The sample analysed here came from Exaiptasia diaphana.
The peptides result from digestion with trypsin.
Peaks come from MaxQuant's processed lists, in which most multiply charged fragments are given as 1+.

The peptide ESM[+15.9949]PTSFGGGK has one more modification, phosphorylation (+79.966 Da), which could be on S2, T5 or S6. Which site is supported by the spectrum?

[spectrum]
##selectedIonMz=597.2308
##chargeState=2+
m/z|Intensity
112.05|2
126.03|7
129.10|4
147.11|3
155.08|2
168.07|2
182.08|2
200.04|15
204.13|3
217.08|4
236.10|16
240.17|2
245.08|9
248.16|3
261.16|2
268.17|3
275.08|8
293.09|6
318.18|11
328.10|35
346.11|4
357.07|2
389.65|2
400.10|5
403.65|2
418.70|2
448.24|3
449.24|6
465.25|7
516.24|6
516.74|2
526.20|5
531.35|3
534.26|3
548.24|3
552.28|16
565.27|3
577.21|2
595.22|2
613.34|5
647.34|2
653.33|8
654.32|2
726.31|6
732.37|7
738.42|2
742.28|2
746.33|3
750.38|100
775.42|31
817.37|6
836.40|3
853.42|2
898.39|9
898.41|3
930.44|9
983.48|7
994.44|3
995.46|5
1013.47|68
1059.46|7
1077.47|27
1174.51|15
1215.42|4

y7 at 653.33 and y8 at 750.38 will fit S2 but will not fit T5. On the basis of y6 at 552.28, y7 at 653.33 and y8 at 750.38, the site that fits is S2, not S6. The peptide is ES[+79.9663]M[+15.9949]PTSFGGGK; the site is S2.

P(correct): 0.99
Labelled peaks: y1-18 = 129.10, y1 = 147.11, y2 = 204.13, y3 = 261.16, y4 = 318.18, b3-98 = 346.11, y5 = 465.25, precursor-98^2+ = 548.24, y6 = 552.28, y7 = 653.33, y8-18 = 732.37, y8 = 750.38